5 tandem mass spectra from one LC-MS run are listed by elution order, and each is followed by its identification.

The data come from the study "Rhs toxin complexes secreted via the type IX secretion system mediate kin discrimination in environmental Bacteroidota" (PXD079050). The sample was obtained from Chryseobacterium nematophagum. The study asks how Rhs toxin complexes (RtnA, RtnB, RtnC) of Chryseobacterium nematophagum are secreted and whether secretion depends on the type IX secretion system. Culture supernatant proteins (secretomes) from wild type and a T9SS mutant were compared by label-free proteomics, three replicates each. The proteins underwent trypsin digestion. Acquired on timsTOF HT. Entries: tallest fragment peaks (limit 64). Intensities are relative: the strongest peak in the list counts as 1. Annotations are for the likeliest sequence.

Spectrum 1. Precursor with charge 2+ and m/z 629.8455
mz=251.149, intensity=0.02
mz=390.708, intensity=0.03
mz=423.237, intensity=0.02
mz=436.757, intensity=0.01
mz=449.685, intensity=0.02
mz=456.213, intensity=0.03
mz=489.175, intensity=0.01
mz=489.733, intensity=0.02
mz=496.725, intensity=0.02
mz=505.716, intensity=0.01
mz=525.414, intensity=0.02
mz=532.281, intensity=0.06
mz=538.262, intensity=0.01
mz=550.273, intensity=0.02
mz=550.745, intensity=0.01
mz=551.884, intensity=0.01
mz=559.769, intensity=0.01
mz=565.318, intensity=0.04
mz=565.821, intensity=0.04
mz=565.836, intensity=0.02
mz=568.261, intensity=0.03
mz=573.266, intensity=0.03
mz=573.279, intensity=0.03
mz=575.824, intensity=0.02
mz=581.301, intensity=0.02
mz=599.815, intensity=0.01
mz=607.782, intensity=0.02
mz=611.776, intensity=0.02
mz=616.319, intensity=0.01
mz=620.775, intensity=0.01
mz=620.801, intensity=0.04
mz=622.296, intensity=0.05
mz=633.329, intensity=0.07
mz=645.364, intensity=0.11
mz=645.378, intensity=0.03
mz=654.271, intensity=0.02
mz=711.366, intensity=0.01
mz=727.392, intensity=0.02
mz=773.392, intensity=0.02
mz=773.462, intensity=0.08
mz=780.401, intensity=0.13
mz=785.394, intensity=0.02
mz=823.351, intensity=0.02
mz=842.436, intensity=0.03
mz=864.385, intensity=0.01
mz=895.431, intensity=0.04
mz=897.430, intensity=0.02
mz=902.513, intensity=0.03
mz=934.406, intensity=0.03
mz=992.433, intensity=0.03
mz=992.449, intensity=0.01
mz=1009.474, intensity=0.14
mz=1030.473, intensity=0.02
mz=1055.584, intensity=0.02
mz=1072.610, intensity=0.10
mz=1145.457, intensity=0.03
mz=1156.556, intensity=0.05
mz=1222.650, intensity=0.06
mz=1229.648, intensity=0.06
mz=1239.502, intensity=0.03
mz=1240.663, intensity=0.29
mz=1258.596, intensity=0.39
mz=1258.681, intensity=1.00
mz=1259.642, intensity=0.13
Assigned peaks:
532.28 y(4)
645.36 y(5) +L
773.46 y(6) +K
902.51 y(7) +E
1072.61 y(9) +GL
565.32 y(10) 2+ +G
727.39 b(7)
842.44 b(8) +D
1055.58 y(9)-NH3
1258.68 precursor
565.82 y(10) 2+ M+1
Proposed sequence: EGGLEKLDNKR - very likely, 90%
Mass error: +6.9 ppm
Protein's organism: Chryseobacterium nematophagum

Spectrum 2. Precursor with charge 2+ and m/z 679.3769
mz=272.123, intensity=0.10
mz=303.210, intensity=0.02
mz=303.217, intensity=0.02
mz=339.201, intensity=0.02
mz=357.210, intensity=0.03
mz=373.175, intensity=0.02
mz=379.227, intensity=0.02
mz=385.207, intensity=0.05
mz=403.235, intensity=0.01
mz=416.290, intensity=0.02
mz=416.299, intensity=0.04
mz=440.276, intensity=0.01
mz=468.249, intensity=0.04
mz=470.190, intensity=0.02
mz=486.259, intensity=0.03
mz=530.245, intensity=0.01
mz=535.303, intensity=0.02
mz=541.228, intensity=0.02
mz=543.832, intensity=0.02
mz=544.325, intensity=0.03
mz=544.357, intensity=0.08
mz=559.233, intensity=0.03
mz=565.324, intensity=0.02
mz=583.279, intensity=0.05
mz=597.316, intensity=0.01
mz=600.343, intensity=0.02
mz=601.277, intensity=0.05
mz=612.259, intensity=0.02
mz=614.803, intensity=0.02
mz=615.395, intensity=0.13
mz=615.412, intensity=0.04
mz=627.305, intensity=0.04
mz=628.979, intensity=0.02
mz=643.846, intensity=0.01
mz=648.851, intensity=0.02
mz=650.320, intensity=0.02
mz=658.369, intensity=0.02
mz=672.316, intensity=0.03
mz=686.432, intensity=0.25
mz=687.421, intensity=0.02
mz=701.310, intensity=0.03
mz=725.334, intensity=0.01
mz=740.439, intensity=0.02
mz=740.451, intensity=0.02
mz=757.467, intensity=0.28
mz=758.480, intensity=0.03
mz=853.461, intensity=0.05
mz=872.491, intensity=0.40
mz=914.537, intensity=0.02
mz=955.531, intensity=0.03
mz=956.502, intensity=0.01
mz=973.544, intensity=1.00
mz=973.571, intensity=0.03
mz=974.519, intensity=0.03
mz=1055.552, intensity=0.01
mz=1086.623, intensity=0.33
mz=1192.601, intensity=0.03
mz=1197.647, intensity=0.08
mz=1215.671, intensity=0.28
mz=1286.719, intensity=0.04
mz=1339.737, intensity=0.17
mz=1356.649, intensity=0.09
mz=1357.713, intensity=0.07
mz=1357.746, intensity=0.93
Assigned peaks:
303.22 y(2) +KR
416.30 y(3) +I
544.36 y(4) +Q
615.40 y(5) +A
686.43 y(6) +A
757.47 y(7) +A
872.49 y(8) +D
973.54 y(9) +T
1086.62 y(10) +I
1215.67 y(11) +E
1286.72 y(12) +A
643.85 y(12) 2+
272.12 b(3) +AAE
385.21 b(4) +I
486.26 b(5) +T
601.28 b(6) +D
672.32 b(7) +A
1055.55 b(11)
740.44 y(7)-NH3
955.53 y(9)-H2O
956.50 y(9)-NH3
535.30 y(10)-NH3 2+
1197.65 y(11)-H2O
468.25 b(5)-H2O
583.28 b(6)-H2O
725.33 b(8)-H2O
1357.75 precursor
Proposed sequence: AAEITDAAAQIKR - near certain, 99%
Mass error: +2.3 ppm

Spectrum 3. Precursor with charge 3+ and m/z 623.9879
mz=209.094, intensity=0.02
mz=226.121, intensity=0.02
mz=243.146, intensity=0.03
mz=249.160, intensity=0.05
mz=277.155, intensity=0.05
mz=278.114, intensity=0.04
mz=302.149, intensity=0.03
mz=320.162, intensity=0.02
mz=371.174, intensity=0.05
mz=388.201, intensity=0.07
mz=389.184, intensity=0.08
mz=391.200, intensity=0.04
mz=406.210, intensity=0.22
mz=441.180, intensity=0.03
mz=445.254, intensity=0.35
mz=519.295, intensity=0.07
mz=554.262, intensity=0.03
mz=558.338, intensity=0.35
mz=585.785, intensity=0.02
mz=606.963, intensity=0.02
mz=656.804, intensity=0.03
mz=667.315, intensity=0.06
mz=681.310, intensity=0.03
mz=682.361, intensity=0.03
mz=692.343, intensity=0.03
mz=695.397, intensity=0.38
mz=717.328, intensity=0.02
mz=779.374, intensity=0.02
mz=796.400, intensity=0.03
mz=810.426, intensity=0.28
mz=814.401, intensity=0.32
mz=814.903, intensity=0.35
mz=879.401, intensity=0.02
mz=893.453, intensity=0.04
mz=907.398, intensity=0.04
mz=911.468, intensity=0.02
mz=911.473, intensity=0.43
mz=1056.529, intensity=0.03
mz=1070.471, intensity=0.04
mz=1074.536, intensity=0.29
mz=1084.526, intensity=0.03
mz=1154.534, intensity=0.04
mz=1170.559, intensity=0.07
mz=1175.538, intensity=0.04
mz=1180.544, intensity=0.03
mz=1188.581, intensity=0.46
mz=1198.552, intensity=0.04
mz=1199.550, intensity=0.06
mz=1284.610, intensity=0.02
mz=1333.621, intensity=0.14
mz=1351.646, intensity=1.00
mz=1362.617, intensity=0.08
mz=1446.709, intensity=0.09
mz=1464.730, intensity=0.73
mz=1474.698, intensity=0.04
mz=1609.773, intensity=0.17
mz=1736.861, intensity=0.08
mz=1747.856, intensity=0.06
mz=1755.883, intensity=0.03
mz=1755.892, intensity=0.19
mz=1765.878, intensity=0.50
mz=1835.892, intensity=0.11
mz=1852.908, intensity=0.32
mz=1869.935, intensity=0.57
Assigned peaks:
445.25 y(4)
558.34 y(5) +L
695.40 y(6) +H
810.43 y(7) +D
911.47 y(8) +T
1074.54 y(9) +Y
1188.58 y(10) +N
1351.65 y(11) +Y
1464.73 y(12) +I
814.40 y(13) 2+ +Y
1755.88 y(14) +K
243.15 b(2) +NK
406.21 b(3) +Y
519.30 b(4) +I
682.36 b(5) +Y
796.40 b(6) +N
1175.54 b(9) +YTD
656.80 b(10) 2+ +H
1056.53 y(9)-H2O
585.79 y(10)-H2O 2+
667.32 y(11)-H2O 2+
1446.71 y(12)-H2O
1609.77 y(13)-H2O
226.12 b(2)-NH3
388.20 b(3)-H2O
389.18 b(3)-NH3
779.37 b(6)-NH3
1869.94 precursor
249.16 int YI-CO
277.16 int YI
278.11 int YN
391.20 int IYN
441.18 int YNY
554.26 int YIYN
814.90 y(13) 2+ M+1
Proposed sequence: NKYIYNYTDHLGNVR - very likely, 90%
Mass error: +13.3 ppm

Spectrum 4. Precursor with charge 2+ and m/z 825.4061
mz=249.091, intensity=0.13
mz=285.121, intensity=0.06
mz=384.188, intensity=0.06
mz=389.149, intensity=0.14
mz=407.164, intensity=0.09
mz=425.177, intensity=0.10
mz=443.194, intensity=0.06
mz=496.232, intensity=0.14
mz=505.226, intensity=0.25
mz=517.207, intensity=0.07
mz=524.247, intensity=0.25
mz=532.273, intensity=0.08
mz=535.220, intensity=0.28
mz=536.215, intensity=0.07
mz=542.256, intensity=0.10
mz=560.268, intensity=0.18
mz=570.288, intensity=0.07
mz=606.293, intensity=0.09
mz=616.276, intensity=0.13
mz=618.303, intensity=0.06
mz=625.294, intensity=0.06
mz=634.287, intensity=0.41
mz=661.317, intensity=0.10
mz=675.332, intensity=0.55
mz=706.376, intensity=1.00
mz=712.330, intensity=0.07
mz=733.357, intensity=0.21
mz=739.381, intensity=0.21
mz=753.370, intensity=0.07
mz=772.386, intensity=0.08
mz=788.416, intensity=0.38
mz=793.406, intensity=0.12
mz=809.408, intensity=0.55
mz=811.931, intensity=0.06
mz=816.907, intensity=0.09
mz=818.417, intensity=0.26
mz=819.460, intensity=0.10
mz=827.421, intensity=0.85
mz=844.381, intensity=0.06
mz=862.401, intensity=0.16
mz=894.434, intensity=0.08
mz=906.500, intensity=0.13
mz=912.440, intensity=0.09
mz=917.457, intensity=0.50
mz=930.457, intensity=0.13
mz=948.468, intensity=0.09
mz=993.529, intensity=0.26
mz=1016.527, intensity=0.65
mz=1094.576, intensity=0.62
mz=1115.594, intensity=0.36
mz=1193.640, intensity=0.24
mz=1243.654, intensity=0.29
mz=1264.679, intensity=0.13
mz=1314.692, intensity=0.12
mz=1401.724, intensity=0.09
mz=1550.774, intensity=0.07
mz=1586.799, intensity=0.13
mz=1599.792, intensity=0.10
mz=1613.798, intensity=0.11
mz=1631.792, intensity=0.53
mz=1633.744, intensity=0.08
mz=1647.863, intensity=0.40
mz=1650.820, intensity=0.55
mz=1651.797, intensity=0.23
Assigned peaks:
505.23 y(4)
675.33 y(6) +GL
788.42 y(7) +L
917.46 y(8) +E
1016.53 y(9) +V
1115.59 y(10) +V
1243.65 y(11) +Q
1314.69 y(12) +A
1401.72 y(13) +S
249.09 b(2) +M[+15.9949]T
407.16 b(4) +SA
535.22 b(5) +Q
634.29 b(6) +V
733.36 b(7) +V
862.40 b(8) +E
389.15 b(4)-H2O
517.21 b(5)-H2O
570.29 b(6)-CH4SO
616.28 b(6)-H2O
844.38 b(8)-H2O
606.29 a(6)
793.41 precursor-CH4SO 2+
Proposed sequence: M[+15.9949]TSAQVVELGLNDEK - near certain, 99%
Mass error: -0.1 ppm
Protein's organism: Chryseobacterium nematophagum

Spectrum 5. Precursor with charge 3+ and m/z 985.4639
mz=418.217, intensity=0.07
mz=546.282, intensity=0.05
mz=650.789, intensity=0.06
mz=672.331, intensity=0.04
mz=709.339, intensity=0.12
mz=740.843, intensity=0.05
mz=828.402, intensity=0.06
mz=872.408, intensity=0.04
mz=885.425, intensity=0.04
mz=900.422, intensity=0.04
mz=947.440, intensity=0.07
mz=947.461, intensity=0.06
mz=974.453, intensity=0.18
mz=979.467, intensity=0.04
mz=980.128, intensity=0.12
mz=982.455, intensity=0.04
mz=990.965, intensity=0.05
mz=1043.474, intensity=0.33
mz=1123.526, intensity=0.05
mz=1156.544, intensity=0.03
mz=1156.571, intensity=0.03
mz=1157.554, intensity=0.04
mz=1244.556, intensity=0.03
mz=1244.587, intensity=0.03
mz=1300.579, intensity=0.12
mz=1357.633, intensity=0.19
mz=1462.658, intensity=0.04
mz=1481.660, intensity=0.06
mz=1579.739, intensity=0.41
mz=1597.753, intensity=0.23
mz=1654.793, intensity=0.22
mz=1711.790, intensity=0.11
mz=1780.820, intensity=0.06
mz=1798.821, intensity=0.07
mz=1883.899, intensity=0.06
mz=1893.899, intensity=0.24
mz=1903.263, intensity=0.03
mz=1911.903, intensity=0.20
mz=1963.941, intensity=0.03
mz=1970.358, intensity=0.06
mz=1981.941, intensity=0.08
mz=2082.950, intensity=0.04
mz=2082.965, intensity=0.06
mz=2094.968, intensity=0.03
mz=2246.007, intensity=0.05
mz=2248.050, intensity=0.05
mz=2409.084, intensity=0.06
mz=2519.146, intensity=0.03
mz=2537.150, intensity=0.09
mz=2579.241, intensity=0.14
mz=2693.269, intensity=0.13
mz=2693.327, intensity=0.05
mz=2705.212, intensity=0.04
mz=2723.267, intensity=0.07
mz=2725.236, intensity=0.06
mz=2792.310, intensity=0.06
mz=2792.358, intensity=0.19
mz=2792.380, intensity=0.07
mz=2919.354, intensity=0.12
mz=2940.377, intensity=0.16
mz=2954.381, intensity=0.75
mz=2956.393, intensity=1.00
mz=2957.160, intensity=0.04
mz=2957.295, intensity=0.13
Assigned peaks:
418.22 y(3) +WGR
546.28 y(4) +Q
709.34 y(5) +Y
872.41 y(6) +Y
1043.47 y(8) +GN
1156.54 y(9) +I
1357.63 y(11) +NS
1654.79 y(14) +PTV
1883.90 y(16) +DN
990.97 y(17) 2+ +P
2094.97 y(18) +N
672.33 b(7)
974.45 b(10) +TSN
1300.58 b(13) +PDN
650.79 b(13) 2+
1597.75 b(16) +PTV
1711.79 b(17) +N
1798.82 b(18) +S
1911.90 b(19) +I
2082.97 b(21) +GN
2246.01 b(22) +Y
1123.53 b(22) 2+
2409.08 b(23) +Y
2537.15 b(24) +Q
2723.27 b(25) +W
982.46 y(17)-NH3 2+
1481.66 b(15)-NH3
740.84 b(15)-H2O 2+
1579.74 b(16)-H2O
1780.82 b(18)-H2O
1893.90 b(19)-H2O
947.46 b(19)-H2O 2+
2519.15 b(24)-H2O
2705.21 b(25)-H2O
979.47 precursor-H2O 3+
2954.38 precursor
1157.55 y(9) M+1
Proposed sequence: KSNVGADTSNPDNPTVNSIGNYYQWGR - near certain, 99%
Mass error: +3.7 ppm
Protein's organism: Chryseobacterium nematophagum